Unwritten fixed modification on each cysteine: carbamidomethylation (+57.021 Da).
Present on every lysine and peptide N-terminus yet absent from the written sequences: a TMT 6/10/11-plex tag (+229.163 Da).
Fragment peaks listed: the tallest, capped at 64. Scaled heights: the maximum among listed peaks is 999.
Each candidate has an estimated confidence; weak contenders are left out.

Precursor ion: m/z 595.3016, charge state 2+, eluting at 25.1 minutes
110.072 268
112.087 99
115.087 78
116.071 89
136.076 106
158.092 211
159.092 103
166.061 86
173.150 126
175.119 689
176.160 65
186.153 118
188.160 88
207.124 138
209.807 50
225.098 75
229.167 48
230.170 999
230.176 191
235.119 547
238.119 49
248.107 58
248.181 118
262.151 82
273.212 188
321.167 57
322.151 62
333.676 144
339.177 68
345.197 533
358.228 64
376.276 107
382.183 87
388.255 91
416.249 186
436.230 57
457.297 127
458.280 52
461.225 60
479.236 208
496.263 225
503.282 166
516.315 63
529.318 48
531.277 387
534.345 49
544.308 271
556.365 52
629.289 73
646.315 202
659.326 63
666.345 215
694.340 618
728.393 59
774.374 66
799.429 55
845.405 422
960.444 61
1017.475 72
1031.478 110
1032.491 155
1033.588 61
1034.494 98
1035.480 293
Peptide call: DWYPHSR
P(correct): 98%
Explained intensity: 60%
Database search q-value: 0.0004
Protein match: Heat shock protein beta-1 (HSPB1, P04792)
Neutral mass: 1188.589 Da
Labelled peaks: {"y(1) +R": 175.12, "y(2) +S": 262.15, "y(4) +PH": 496.26, "y(5) +Y": 659.33, "y(6) +W": 845.41, "b(1) +D": 345.20, "b(2) +W": 531.28, "b(3) +Y": 694.34, "y(1)-NH3": 158.09, "y(3)-NH3": 382.18, "y(4)-NH3": 479.24, "a(2)": 503.28, "a(3)": 666.35, "PH-CO internal": 207.12, "HS internal": 225.10, "PH internal": 235.12, "PHS internal": 322.15, "immonium H": 110.07, "immonium R-NH3": 112.09, "immonium Y": 136.08, "immonium W": 159.09, "intact tag": 230.17}

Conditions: Sample organism: Homo sapiens. Recorded for this sample: run type: fraction series; material: cells; fraction: 4. The peptides result from digestion with trypsin. The mass spectrometer used was Q Exactive HF, with HCD as the fragmentation method.